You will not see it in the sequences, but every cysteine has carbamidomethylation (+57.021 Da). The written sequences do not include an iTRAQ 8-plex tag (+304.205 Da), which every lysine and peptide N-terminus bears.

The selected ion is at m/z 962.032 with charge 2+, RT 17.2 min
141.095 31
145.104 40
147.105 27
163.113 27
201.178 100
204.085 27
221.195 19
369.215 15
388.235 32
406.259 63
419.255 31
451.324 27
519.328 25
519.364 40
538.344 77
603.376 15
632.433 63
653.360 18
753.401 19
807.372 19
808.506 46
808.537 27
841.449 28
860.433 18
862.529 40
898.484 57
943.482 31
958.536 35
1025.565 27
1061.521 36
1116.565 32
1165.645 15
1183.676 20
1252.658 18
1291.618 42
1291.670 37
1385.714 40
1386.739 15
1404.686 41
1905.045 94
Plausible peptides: {"TIITEYGTSDSK": "99%"}
Chemical formula: C70[13C]14H139N19[15N]2O29 | Backbone bonds with an ion: 7 of 11 | Neutral mass: 1922.049 Da
Fragment ions: {"b1": 406.259, "y1": 451.324, "y2": 538.344, "b3": 632.433, "y5": 841.449, "b5": 862.529, "y6": 898.484, "b6": 1025.565, "y7": 1061.521, "b8-H2O": 1165.645, "b9-H2O": 1252.658, "y9": 1291.618, "b10": 1385.714}

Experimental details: The analysed material came from Arachis hypogaea. The peptides come from proteins digested with trypsin. Mass spectrometer used: TripleTOF 5600.